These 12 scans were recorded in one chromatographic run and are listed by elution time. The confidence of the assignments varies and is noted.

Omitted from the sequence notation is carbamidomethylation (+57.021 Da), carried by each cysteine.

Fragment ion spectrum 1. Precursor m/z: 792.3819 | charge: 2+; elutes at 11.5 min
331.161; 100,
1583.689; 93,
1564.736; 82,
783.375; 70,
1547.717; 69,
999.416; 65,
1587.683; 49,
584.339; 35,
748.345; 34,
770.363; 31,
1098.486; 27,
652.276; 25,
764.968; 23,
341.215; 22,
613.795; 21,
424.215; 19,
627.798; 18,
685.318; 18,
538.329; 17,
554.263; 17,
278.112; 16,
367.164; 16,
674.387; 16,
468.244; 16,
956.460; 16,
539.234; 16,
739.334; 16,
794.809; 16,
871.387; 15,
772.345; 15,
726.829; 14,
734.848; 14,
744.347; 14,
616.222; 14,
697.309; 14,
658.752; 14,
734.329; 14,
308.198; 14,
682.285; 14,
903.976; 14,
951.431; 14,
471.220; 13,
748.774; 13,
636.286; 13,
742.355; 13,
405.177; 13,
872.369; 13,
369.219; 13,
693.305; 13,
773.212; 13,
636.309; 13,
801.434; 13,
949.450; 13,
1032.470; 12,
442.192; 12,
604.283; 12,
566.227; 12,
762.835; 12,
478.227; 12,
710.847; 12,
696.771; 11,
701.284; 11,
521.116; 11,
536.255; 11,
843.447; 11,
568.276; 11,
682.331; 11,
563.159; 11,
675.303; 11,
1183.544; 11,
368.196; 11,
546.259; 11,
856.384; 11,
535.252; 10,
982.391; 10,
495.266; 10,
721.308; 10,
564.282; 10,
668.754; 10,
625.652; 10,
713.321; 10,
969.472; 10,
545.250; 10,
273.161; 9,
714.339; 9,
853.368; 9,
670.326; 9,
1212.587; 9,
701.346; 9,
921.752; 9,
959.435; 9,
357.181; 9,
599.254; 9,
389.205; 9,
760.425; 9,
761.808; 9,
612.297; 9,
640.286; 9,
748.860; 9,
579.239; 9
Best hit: VNGTIVECNTAYGGK picked at isotope +1
Match confidence: likely
Other candidates: nothing close
Fragment annotation: {"424.215": "y(4)+", "468.244": "b(5)-NH3+", "478.227": "y(5)-NH3+", "584.339": "b(6)+", "685.318": "y(13)++", "742.355": "y(14)++", "783.375": "p-NH3++", "856.384": "b(8)-NH3+", "982.391": "y(9)-NH3+", "999.416": "y(9)+", "1098.486": "y(10)+"}

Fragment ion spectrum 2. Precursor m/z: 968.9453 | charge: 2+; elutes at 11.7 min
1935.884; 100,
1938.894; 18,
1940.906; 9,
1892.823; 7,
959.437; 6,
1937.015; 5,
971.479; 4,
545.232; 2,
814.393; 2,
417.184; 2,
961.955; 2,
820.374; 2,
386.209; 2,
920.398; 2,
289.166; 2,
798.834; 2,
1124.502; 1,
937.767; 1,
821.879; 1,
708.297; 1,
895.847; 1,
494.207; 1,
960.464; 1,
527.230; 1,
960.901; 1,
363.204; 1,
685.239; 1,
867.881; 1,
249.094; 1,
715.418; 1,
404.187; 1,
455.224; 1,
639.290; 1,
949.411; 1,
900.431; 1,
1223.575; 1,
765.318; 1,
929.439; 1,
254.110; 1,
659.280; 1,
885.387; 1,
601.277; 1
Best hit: HFQECLSSQNLTESQK picked at isotope +1
Match confidence: possible
Other candidates: nothing close
Fragment annotation: {"685.239": "b(5)-NH3+", "959.437": "p-H2O++", "1935.884": "p+"}

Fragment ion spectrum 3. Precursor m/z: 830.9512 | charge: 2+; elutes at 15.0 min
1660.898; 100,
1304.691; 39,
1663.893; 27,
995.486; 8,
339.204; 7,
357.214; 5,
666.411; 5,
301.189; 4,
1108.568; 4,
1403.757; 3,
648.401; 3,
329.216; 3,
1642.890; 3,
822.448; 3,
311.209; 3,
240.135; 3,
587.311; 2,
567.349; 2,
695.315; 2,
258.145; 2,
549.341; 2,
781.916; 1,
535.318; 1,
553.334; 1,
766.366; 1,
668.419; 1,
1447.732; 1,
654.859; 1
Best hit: VGTVPVLPSSHGTQPGK
Match confidence: probable
Other candidates: nothing close
Mass error: -4.0 ppm
Cleavage: one end was not made by the enzyme
Fragment annotation: {"240.135": "b(3)-H2O+", "258.145": "b(3)+", "301.189": "y(3)+", "329.216": "a(4)+", "339.204": "b(4)-H2O+", "357.214": "b(4)+", "535.318": "b(6)-H2O+", "553.334": "b(6)+", "587.311": "y(6)+", "648.401": "b(7)-H2O+", "666.411": "b(7)+", "822.448": "p-NH3++", "995.486": "y(10)+", "1108.568": "y(11)+", "1304.691": "y(13)+", "1403.757": "y(14)+", "1660.898": "p+"}

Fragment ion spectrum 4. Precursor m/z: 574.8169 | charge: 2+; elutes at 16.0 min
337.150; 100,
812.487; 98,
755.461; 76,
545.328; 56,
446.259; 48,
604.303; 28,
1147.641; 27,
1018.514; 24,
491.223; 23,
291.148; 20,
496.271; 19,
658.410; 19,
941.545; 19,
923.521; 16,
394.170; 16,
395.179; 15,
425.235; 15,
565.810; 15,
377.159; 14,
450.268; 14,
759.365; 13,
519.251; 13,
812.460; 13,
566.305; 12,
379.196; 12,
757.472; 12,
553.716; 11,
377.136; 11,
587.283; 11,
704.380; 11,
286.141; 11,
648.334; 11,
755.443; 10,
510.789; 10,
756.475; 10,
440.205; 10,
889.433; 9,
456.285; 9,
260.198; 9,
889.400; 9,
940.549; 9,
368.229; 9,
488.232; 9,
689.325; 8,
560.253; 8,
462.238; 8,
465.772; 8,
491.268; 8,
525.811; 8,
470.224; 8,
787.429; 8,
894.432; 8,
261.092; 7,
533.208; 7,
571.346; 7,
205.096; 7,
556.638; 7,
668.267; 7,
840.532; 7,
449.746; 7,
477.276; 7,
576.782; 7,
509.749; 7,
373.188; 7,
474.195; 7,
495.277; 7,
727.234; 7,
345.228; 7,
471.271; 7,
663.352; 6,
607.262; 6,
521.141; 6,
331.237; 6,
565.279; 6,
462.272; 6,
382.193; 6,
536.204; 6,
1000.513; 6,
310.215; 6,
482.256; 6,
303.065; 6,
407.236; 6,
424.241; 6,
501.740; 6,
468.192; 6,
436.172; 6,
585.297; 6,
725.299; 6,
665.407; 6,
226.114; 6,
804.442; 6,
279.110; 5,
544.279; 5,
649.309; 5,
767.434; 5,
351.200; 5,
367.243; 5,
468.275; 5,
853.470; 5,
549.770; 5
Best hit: [Glu->pyro-Glu]-EPQGPLVDAIK
Match confidence: likely
Other candidates: nothing close
Fragment annotation: {"260.198": "y(2)+", "286.141": "int(VDA)", "331.237": "y(3)+", "337.150": "b(3)+", "394.170": "b(4)+", "425.235": "int(PLVD)", "446.259": "y(4)+", "474.195": "b(5)-NH3+", "491.223": "b(5)+", "496.271": "int(PLVDA)", "510.789": "y(10)-NH3++", "545.328": "y(5)+", "565.810": "p-H2O++", "566.305": "p-NH3++", "587.283": "b(6)-NH3+", "604.303": "b(6)+", "658.410": "y(6)+", "755.461": "y(7)+", "812.487": "y(8)+", "889.433": "b(9)+", "923.521": "y(9)-NH3+", "940.549": "y(9)+"}

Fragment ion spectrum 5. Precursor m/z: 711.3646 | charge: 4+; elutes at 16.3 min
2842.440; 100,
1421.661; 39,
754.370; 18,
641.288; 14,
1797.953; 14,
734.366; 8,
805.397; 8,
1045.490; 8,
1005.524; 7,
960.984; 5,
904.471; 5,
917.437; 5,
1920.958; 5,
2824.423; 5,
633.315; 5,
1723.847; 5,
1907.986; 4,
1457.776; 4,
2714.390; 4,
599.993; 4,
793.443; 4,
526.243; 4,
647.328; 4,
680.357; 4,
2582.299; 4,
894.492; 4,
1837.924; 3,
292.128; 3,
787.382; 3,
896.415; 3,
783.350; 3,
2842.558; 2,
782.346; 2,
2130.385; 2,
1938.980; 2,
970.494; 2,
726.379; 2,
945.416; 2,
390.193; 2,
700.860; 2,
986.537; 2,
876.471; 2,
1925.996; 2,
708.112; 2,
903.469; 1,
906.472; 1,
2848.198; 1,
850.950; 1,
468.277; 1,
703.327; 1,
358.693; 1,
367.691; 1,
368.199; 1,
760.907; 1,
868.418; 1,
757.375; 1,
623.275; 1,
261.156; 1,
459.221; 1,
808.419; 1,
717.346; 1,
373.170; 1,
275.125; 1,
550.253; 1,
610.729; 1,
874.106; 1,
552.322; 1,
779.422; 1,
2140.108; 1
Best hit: QLT[Dehydrated]DSNIYQPDKPLEITVATDKENK
Match confidence: possible
Other candidates: QLTDS[Dehydrated]NIYQPDKPLEITVATDKENK - unlikely; QLTD[Dehydrated]SNIYQPDKPLEITVATDKENK - unlikely
Localization is not certain.
Fragment annotation under the best match: {"261.156": "y(2)+", "292.128": "int(YQ)", "367.691": "y(6)++", "373.170": "y(3)-NH3+", "390.193": "y(3)+", "468.277": "int(KPLE)", "599.993": "y(16)+++", "623.275": "b(6)-H2O+", "633.315": "y(5)+", "641.288": "b(6)+", "680.357": "int(PDKPLE)", "717.346": "y(6)-NH3+", "726.379": "a(7)+", "734.366": "y(6)+", "754.370": "b(7)+", "787.382": "y(7)-H2O+", "793.443": "y(14)++", "805.397": "y(7)+", "850.950": "y(15)++", "904.471": "y(8)+", "917.437": "b(8)+", "960.984": "b(17)-H2O++", "1005.524": "y(9)+", "1045.490": "b(9)+", "1457.776": "y(13)+", "1797.953": "y(16)+", "1837.924": "b(16)+", "1907.986": "y(17)-H2O+", "1920.958": "b(17)-H2O+", "1925.996": "y(17)+", "1938.980": "b(17)+", "2582.299": "b(23)+", "2714.390": "y(24)+", "2842.440": "p+"}

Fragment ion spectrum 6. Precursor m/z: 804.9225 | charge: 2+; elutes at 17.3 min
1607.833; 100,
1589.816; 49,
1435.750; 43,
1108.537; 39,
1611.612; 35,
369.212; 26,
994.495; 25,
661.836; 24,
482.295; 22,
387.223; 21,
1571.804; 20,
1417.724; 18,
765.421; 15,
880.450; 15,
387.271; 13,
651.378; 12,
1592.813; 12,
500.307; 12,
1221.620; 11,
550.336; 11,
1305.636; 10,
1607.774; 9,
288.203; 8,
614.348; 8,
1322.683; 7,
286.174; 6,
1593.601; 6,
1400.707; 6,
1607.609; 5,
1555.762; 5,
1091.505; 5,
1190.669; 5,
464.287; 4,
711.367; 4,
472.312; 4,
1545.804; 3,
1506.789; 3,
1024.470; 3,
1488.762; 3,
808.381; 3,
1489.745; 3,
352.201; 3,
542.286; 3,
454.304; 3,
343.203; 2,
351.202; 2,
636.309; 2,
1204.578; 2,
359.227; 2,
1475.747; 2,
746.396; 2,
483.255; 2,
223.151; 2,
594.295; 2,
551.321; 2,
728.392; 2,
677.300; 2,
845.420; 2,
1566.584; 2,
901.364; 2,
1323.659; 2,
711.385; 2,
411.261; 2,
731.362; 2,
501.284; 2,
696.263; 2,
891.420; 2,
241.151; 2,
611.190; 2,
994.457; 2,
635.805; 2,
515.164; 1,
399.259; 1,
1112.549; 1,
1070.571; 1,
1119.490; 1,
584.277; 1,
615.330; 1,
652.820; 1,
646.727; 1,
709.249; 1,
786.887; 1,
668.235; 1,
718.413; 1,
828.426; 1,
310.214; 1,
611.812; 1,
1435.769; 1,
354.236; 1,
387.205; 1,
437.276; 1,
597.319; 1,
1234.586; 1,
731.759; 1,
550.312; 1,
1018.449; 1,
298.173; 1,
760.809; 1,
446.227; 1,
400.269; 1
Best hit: TALTLNNDNTYVLR picked at isotope +1
Match confidence: confident
Other candidates: nothing close
Fragment annotation: {"286.174": "b(3)+", "288.203": "y(2)+", "359.227": "a(4)+", "369.212": "b(4)-H2O+", "387.223": "b(4)+", "387.271": "y(3)+", "399.259": "int(ALTL)", "472.312": "a(5)+", "482.295": "b(5)-H2O+", "500.307": "b(5)+", "550.336": "y(4)+", "597.319": "b(6)-NH3+", "614.348": "b(6)+", "651.378": "y(5)+", "661.836": "y(11)++", "711.367": "b(7)-NH3+", "728.392": "b(7)+", "765.421": "y(6)+", "880.450": "y(7)+", "994.495": "y(8)+", "1091.505": "y(9)-NH3+", "1108.537": "y(9)+", "1221.620": "y(10)+", "1305.636": "y(11)-NH3+", "1435.750": "y(12)+", "1506.789": "y(13)+", "1607.833": "p+"}

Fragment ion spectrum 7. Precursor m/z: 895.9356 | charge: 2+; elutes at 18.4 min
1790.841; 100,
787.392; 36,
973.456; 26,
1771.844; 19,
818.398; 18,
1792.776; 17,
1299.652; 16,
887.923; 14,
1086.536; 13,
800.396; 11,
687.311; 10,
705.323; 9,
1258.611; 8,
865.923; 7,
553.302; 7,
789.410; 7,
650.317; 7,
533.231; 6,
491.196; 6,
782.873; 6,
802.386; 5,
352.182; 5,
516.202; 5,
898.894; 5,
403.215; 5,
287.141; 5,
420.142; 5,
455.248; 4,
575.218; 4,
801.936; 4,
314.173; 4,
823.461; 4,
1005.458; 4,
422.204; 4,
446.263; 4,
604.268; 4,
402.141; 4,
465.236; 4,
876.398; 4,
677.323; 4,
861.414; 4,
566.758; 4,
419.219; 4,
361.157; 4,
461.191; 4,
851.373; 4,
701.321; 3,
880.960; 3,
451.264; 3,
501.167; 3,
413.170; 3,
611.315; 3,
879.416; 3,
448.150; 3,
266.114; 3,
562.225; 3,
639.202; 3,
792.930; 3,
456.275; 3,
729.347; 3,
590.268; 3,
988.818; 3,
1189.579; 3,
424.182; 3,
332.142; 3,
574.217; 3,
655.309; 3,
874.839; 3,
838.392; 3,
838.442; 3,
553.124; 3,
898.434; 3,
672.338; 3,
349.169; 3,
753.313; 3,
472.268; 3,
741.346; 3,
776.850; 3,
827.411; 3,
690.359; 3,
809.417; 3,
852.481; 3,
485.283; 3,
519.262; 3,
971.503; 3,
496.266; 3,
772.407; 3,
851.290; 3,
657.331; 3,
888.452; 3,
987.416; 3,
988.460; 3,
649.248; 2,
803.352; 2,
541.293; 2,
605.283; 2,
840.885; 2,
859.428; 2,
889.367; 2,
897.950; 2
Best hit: INW[Trp->Kynurenin]DATLGEPTADDLR
Match confidence: unlikely
Other candidates: nothing close
Fragment annotation: {"516.202": "b(4)-NH3+", "533.231": "b(4)+", "604.268": "b(5)+", "672.338": "y(6)-H2O+", "677.323": "a(6)+", "687.311": "b(6)-H2O+", "705.323": "b(6)+", "787.392": "y(7)+", "800.396": "b(7)-H2O+", "818.398": "b(7)+", "898.434": "y(8)-H2O+", "973.456": "y(9)+", "1086.536": "y(10)+", "1258.611": "y(12)+", "1790.841": "p+"}

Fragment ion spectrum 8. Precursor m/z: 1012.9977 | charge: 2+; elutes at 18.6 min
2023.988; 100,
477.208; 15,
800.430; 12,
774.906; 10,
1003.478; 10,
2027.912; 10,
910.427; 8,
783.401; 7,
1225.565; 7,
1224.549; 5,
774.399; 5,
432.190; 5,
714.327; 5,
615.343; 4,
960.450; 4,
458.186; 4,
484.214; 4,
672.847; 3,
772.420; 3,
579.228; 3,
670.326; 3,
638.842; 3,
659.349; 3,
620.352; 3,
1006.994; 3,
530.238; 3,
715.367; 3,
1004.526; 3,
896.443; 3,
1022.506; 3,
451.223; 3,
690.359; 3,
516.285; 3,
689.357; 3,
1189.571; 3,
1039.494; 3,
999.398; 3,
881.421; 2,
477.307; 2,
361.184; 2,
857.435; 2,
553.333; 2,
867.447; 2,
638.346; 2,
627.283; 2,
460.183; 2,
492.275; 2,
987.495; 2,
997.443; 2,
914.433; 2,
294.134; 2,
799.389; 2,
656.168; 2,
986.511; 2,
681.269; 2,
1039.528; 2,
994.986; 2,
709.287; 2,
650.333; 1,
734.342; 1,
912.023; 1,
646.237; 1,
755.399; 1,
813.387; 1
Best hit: AYGANPLIGEQPVSGFM[Oxidation]TR picked at isotope +1
Match confidence: probable
Other candidates: nothing close
Fragment annotation: {"460.183": "b(5)-NH3+", "477.208": "b(5)+", "627.283": "y(5)+", "638.346": "int(PLIGEQ)", "670.326": "b(7)-NH3+", "714.327": "y(6)+", "774.399": "y(14)++", "774.906": "y(14)++ iso1", "783.401": "b(8)-NH3+", "800.430": "b(8)+", "813.387": "y(7)+", "857.435": "b(9)+", "910.427": "y(8)+", "986.511": "b(10)+", "1003.478": "p-H2O++", "1224.549": "y(11)+", "2023.988": "p+"}

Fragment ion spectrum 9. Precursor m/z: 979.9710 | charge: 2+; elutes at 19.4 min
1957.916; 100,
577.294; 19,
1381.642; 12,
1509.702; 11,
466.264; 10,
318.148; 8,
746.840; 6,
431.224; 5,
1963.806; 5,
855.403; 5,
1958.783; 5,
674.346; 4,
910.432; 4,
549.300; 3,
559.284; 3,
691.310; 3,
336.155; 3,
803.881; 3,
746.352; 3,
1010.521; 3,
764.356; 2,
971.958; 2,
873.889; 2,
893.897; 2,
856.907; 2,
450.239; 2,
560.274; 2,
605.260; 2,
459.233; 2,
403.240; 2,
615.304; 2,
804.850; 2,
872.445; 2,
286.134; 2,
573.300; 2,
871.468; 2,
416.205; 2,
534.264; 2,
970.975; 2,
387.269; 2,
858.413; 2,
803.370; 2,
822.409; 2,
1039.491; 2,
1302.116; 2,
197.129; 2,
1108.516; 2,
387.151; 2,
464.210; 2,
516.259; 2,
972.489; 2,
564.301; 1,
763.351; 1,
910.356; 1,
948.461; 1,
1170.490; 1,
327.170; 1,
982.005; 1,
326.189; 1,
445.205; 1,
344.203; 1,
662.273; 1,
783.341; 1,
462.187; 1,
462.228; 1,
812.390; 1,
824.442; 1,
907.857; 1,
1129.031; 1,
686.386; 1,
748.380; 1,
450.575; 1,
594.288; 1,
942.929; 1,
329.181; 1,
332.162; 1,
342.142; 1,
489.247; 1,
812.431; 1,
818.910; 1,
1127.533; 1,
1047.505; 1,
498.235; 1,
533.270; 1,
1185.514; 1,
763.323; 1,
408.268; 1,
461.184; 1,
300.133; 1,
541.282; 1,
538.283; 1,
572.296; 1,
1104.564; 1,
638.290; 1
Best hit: FTSLQPVM[Oxidation]QFADSDSLR picked at isotope +1
Match confidence: confident
Other candidates: nothing close
Fragment annotation: {"318.148": "b(3)-H2O+", "329.181": "int(SLQ)", "336.155": "b(3)+", "431.224": "b(4)-H2O+", "549.300": "a(5)+", "559.284": "b(5)-H2O+", "560.274": "b(5)-NH3+", "577.294": "b(5)+", "674.346": "b(6)+", "691.310": "y(12)++", "746.352": "y(13)-H2O++", "746.840": "y(13)-NH3++", "763.351": "y(7)+", "764.356": "y(7)+ iso1", "803.370": "y(14)-NH3++", "855.403": "y(15)++", "910.432": "y(8)+", "970.975": "p-NH3++", "1185.514": "y(10)+", "1381.642": "b(12)+", "1509.702": "y(13)+", "1957.916": "p+"}

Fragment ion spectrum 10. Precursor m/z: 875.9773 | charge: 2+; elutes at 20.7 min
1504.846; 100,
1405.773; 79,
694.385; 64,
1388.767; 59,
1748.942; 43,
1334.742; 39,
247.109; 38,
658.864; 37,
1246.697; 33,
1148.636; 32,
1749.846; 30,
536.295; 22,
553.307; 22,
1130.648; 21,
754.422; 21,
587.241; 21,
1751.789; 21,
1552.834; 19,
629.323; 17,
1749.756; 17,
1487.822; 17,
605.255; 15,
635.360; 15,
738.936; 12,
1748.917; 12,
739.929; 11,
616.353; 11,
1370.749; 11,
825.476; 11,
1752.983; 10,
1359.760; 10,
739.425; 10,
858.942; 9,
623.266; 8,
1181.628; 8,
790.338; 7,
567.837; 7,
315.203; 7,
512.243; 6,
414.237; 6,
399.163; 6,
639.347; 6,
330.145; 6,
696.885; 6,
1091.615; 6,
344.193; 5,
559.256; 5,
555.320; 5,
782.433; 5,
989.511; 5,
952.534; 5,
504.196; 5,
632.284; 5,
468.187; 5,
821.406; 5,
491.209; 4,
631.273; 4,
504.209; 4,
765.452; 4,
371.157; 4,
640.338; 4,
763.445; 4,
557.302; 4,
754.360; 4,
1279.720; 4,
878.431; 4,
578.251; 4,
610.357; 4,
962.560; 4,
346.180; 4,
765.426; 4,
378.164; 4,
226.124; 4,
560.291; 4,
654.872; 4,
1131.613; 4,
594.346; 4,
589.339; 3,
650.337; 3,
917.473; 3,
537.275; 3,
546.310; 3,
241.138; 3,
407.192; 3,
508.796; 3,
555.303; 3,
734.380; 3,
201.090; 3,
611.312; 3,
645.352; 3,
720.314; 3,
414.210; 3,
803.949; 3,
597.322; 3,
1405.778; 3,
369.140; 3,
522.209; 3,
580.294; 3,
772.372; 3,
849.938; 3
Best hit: KNPVNPLIGSAGVSAVPM
Match confidence: likely
Other candidates: nothing close
Fragment annotation: {"247.109": "y(2)+", "346.180": "y(3)+", "546.310": "b(11)++", "553.307": "b(5)+", "658.864": "b(14)-H2O++", "694.385": "b(15)-H2O++", "763.445": "b(7)+", "1091.615": "b(11)+", "1131.613": "b(12)-NH3+", "1148.636": "b(12)+", "1334.742": "b(14)+", "1405.778": "b(15)+", "1487.822": "b(16)-NH3+", "1504.846": "b(16)+"}

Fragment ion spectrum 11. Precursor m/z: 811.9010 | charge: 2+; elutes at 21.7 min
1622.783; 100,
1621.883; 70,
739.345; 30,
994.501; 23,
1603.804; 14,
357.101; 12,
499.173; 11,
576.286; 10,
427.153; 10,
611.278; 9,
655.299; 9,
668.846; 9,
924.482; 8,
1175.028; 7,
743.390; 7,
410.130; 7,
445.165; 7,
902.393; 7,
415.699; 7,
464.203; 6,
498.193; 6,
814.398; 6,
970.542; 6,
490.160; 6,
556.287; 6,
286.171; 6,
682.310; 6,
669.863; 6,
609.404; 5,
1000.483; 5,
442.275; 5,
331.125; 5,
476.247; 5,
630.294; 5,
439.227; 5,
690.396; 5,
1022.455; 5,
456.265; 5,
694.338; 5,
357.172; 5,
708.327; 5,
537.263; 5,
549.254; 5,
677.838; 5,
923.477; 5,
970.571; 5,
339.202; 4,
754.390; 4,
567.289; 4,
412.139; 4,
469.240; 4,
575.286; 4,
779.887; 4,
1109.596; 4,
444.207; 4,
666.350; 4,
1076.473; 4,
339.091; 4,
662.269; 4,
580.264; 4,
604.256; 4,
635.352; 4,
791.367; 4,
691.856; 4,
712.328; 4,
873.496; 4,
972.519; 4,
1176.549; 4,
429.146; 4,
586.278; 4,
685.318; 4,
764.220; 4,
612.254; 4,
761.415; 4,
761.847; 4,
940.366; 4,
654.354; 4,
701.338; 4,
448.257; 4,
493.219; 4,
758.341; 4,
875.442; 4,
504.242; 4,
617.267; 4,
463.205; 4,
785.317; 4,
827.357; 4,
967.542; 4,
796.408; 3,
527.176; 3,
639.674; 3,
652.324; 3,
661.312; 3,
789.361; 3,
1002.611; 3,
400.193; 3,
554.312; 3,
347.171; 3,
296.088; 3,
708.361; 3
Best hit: NN[Deamidated]GSAALALAYIACGR
Match confidence: probable
Other candidates: N[Deamidated]NGSAALALAYIACGR - unlikely
Localization is not certain.
Mass error: -0.5 ppm
Fragment annotation under the best match: {"357.101": "b(4)-NH3+", "427.153": "b(5)-H2O+", "445.165": "b(5)+", "463.205": "y(4)+", "498.193": "b(6)-H2O+", "499.173": "b(6)-NH3+", "554.312": "y(10)++", "576.286": "y(5)+", "611.278": "b(7)-H2O+", "612.254": "b(7)-NH3+", "668.846": "y(13)++", "682.310": "b(8)-H2O+", "739.345": "y(6)+", "923.477": "y(8)+", "994.501": "y(9)+", "1622.783": "p+"}

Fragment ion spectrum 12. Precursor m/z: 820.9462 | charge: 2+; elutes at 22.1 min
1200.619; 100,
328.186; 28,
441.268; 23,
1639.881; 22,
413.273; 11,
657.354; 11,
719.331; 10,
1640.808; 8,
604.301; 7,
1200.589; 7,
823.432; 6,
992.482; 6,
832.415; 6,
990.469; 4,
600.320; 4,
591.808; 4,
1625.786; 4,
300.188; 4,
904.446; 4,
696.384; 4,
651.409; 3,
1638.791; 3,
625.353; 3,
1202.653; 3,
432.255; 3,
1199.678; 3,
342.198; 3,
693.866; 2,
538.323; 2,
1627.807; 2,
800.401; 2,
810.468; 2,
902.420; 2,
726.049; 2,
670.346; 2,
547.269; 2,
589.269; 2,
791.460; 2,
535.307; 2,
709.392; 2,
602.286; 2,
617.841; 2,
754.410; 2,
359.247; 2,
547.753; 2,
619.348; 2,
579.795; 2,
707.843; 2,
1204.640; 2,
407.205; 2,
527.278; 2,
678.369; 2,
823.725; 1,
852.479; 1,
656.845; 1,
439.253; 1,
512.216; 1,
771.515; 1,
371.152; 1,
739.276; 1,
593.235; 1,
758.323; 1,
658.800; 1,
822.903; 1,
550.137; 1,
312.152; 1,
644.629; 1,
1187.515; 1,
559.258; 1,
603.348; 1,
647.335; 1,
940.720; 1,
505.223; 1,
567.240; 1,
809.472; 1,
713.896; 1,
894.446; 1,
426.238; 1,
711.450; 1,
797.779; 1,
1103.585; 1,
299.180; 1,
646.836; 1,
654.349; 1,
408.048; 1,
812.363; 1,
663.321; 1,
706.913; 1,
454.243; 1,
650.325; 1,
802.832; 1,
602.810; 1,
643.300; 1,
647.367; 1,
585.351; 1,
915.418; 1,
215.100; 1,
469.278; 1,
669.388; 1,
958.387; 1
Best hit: VDIIPISALN[Deamidated]GDGISR
Match confidence: confident
Other candidates: nothing close
Mass error: -0.2 ppm
Fragment annotation: {"215.100": "b(2)+", "300.188": "a(3)+", "328.186": "b(3)+", "342.198": "int(DII)", "413.273": "a(4)+", "432.255": "y(4)+", "439.253": "int(DIIP)", "441.268": "b(4)+", "538.323": "b(5)+", "591.808": "y(12)-H2O++", "604.301": "y(6)+", "651.409": "b(6)+", "657.354": "y(13)++", "713.896": "y(14)++", "719.331": "y(7)+", "791.460": "b(8)-H2O+", "809.472": "b(8)+", "832.415": "y(8)+", "990.469": "y(10)+", "1200.619": "y(12)+"}

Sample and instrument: Sample origin: Akkermansia muciniphila ATCC BAA-835. The sample: strain: ATCC BAA-835; treatment: monoculture; medium: BHI base medium; material: cell pellet; time: 24 h. Proteolysis: trypsin. These spectra were measured on timsTOF Pro.